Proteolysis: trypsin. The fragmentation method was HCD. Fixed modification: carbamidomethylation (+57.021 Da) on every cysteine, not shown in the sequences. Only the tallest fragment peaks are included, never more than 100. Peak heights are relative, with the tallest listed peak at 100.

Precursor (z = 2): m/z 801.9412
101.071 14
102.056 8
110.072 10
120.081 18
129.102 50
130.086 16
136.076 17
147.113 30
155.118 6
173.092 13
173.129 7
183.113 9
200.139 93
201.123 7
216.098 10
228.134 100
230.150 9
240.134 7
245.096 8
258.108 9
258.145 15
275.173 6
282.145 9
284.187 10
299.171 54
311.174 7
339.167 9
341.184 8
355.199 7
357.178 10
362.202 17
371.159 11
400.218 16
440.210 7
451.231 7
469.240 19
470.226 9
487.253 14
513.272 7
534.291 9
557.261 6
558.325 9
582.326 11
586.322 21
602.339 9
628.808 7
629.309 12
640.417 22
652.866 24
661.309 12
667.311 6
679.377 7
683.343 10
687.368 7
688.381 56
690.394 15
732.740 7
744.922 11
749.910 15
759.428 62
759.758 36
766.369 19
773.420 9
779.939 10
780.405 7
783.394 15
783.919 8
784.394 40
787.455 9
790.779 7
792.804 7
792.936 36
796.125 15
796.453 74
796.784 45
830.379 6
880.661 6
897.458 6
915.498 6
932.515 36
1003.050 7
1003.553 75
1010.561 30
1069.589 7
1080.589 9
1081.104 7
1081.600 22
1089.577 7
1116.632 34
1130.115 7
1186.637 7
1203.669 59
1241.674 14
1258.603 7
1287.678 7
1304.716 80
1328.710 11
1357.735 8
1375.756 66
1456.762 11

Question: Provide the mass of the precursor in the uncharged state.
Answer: A neutral mass of 1601.868 Da follows from (m/z − 1.00728) × 2.

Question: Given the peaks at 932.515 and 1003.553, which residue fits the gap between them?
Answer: A difference of 71.038 is observed; it matches alanine (A), residue mass 71.037.

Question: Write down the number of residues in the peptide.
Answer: Length: 15 residues.

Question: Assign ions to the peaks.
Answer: [(101.071, "Imm-Q"), (102.056, "Imm-E"), (129.102, "y_1-H2O"), (130.086, "y_1-NH3"), (147.113, "y_1"), (173.092, "int(AT)"), (173.129, "int(SL-CO)"), (183.113, "int(SL-H2O)"), (200.139, "a_2"), (201.123, "int(SL)"), (216.098, "int(SQ)"), (228.134, "b_2"), (258.145, "y_2-NH3"), (275.173, "y_2"), (282.145, "b_3-NH3"), (299.171, "b_3"), (362.202, "y_3"), (400.218, "b_4"), (469.240, "b_5-H2O"), (470.226, "b_5-NH3"), (487.253, "b_5"), (534.291, "y_5"), (582.326, "b_6-H2O"), (602.339, "y_11++"), (652.866, "y_12++"), (679.377, "y_13-H2O++"), (688.381, "y_13++"), (690.394, "y_6"), (744.922, "y_14++"), (783.394, "b_8-NH3"), (792.936, "precursor-H2O++"), (915.498, "y_8-NH3"), (932.515, "y_8"), (1003.553, "y_9"), (1069.589, "b_10"), (1116.632, "y_10"), (1186.637, "y_11-NH3"), (1203.669, "y_11"), (1241.674, "b_12"), (1287.678, "y_12-NH3"), (1304.716, "y_12"), (1328.710, "b_13"), (1357.735, "y_13-H2O"), (1375.756, "y_13"), (1456.762, "b_14")]

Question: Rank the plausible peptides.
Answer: NLATSLAELRTASQK
Confidence in the match: secure, 99%
Alternatives: none found

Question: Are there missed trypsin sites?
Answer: 1, C-terminal to R10.

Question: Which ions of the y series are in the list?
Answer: y1, y2, y3, y5, y6, y8, y9, y10, y11, y12, y13 and y14.